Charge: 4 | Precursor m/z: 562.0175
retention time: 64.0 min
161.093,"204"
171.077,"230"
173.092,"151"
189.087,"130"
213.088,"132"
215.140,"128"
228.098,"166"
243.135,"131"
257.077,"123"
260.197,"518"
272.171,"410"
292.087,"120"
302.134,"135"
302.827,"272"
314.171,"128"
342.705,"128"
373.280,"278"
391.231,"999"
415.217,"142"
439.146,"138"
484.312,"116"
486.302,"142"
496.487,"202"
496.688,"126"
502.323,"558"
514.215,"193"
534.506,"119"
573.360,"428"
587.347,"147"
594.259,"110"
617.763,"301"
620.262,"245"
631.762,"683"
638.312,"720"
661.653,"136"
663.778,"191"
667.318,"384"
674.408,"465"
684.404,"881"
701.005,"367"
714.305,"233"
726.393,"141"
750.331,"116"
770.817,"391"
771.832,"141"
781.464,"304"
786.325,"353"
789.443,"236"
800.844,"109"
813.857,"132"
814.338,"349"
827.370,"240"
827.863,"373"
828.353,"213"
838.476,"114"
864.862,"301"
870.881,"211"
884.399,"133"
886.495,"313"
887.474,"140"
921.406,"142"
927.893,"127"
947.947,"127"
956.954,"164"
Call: GSTSPDLLMHQGPPDTAEIIK with a calcium ion in place of two protons (+37.947 Da) (unlocalised) (fairly high)
Precursor neutral mass: 2244.041 Da
Marked peaks: 260.20 is y2; 373.28 is y3; 502.32 is y4; 573.36 is y5; 674.41 is y6; 789.44 is y7; 886.50 is y8; 956.95 is y17(2+); 638.31 is y17(3+); 667.32 is y18(3+); 701.01 is y19(3+); 631.76 is b12(2+); 786.33 is b15(2+); 484.31 is y4-H2O; 947.95 is y17-H2O(2+); 228.10 is b3-H2O; 927.89 is b18-H2O(2+); 302.13 is int TAE; 314.17 is int AEI; 415.22 is int TAEI; 514.22 is int PDTAE

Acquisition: Taxonomy: Mus musculus. The sample: strain: NRAS-mutated mouse melanoma cells; material: cultured melanoma cells; medium: HAM F-12 with 10% fetal bovine serum; extract: anti-ARAF immunoprecipitation, on-bead tryptic digest. The sample was digested using trypsin. These are HCD spectra acquired on Q Exactive HF-X.